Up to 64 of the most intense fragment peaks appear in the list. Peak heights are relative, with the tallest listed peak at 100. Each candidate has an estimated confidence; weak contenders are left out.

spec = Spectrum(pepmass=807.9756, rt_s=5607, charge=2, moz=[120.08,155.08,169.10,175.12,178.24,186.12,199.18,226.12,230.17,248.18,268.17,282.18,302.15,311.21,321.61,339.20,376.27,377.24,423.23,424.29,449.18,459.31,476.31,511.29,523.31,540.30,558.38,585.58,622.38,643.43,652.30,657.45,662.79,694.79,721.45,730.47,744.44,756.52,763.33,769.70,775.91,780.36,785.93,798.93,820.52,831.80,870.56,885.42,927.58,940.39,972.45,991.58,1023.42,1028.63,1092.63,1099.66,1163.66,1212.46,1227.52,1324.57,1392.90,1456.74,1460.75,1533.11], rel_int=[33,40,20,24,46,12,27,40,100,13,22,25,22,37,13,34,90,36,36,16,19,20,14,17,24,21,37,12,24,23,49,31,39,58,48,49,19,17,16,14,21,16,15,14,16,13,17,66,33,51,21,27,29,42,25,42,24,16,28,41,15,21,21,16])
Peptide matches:
* LGPALATGNVVVM[Oxidation]K[TMT6plex], 99%
Mods: oxidation on M13 and a TMT 6/10/11-plex tag on K14; Elemental formula: C69[13C]4H128N17[15N]O20S; Matched intensity: 38%; Bonds covered: 10 of 13; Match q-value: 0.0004; From protein: Aldehyde dehydrogenase domain-containing protein (ALDH2, A0ABI8ADG5); Protein positions: 196-209; Species: Felis catus
Ions assigned: y1 376.27, y3 622.38, y4 721.45, y5 820.52, y7 991.58, y9 1163.66, b3 268.17, b4 339.20, b6 523.31, b12 1092.63, y2-CH4SO 459.31, y3-CH4SO 558.38, y4-CH4SO 657.45, y5-CH4SO 756.52, y6-CH4SO 870.56, y7-CH4SO 927.58, y8-CH4SO 1028.63, y9-CH4SO 1099.66, a4 311.21, cleaved tag 230.17

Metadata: The sample material stems from Felis catus. Conditions of this sample: material: kidney cortex. The proteins were cleaved with trypsin. Tandem mass spectra were obtained on Orbitrap Fusion Lumos.